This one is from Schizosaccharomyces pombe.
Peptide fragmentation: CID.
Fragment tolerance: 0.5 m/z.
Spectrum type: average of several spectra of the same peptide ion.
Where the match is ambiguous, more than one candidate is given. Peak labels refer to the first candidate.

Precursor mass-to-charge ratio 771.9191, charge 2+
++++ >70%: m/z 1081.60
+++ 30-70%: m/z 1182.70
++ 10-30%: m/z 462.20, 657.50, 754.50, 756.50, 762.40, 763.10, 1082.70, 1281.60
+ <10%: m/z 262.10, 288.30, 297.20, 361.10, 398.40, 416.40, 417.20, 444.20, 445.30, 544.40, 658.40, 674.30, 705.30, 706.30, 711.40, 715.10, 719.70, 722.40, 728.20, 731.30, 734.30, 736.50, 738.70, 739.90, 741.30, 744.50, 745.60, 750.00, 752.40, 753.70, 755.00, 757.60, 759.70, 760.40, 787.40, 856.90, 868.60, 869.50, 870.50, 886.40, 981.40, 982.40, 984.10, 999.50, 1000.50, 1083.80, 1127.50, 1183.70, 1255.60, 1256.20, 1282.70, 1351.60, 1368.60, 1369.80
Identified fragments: 262.10 -> b2 | 361.10 -> b3 | 444.20 -> b4-H2O | 462.20 -> b4 | 544.40 -> y4 | 657.50 -> y5 | 658.40 -> y5 iso1 | 674.30 -> b6 | 715.10 -> y12^2 | 756.50 -> y6 | 757.60 -> y6 iso1 | 763.10 -> parent-H2O^2 | 787.40 -> b7 | 869.50 -> y7 | 870.50 -> y7 iso1 | 886.40 -> b8 | 982.40 -> b9-NH3 | 999.50 -> b9 | 1000.50 -> b9 iso1 | 1081.60 -> y9 | 1082.70 -> y9 iso1 | 1127.50 -> b10 | 1182.70 -> y10 | 1183.70 -> y10 iso1 | 1255.60 -> b11 | 1281.60 -> y11 | 1282.70 -> y11 iso1 | 1368.60 -> b12
Top hit: NM[+15.9949]VTPDIVLQQLR (almost certain, 99%)
Molecular formula: C66H115N19O21S; Share of listed intensity explained: 73%; Backbone bonds with an ion: 11 of 12; Source protein: Putative uridine kinase C227.14 (SPAC227.14, Q9UTC5); Protein positions: 214-226; Species: Schizosaccharomyces pombe